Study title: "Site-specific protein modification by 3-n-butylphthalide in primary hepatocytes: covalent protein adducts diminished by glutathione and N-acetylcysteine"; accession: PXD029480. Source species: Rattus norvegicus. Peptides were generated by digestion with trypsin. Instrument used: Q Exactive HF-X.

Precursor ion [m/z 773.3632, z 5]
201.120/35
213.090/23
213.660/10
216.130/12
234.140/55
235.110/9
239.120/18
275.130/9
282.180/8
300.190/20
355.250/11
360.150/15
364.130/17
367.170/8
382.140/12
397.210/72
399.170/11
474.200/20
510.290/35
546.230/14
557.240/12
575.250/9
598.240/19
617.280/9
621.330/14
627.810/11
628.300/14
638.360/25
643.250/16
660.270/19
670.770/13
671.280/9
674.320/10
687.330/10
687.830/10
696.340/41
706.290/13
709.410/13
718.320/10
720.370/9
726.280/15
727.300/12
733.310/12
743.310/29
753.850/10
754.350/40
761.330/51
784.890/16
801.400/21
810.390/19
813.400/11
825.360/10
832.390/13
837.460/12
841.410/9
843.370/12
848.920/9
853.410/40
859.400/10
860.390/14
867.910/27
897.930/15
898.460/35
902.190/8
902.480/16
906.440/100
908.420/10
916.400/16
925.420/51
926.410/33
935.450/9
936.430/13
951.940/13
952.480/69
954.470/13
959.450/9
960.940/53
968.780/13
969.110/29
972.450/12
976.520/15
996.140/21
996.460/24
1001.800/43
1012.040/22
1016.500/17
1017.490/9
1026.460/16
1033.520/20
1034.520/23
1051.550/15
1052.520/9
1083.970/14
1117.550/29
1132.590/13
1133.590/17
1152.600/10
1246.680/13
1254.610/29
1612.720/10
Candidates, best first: {"WPDFNTVVVRPQEQDMADDLDHHTNTYQIYSK": "99%"}
Precursor mass error: +2.7 ppm
Share of listed intensity explained: 52%
Bonds covered: 23 of 31
Protein: Glycine N-acyltransferase-like protein (Glyatl1, B1H250)
Residues: 49-80
Protein's organism: Rattus norvegicus
Precursor neutral mass: 3861.780 Da
Interpreted peaks: y2-H2O = 216.130, int(TVV-H2O) = 282.180, int(TVV) = 300.190, y3 = 397.210, b3 = 399.170, int(PDFN) = 474.200, y4 = 510.290, b4 = 546.230, y15^3 = 617.280, y5-NH3 = 621.330, y10^2 = 627.810, y5 = 638.360, b5-NH3 = 643.250, b5 = 660.270, y11-H2O^2 = 687.330, y11-NH3^2 = 687.830, y11^2 = 696.340, b12^2 = 720.370, b6-H2O = 743.310, y12^2 = 753.850, b6 = 761.330, b13^2 = 784.890, y6 = 801.400, y13^2 = 810.390, b7-NH3 = 843.370, b14^2 = 848.920, y14-NH3^2 = 859.400, b7 = 860.390, y14^2 = 867.910, b15-NH3^2 = 897.930, b15^2 = 906.440, y15-H2O^2 = 916.400, y15^2 = 925.420, y16-H2O^2 = 951.940, b8 = 959.450, y16^2 = 960.940, y24^3 = 968.780, y24^3 M+1 = 969.110, y25^3 = 1001.800, y8 = 1016.500, y17^2 = 1026.460, y18^2 = 1083.970, y9 = 1117.550, y10 = 1254.610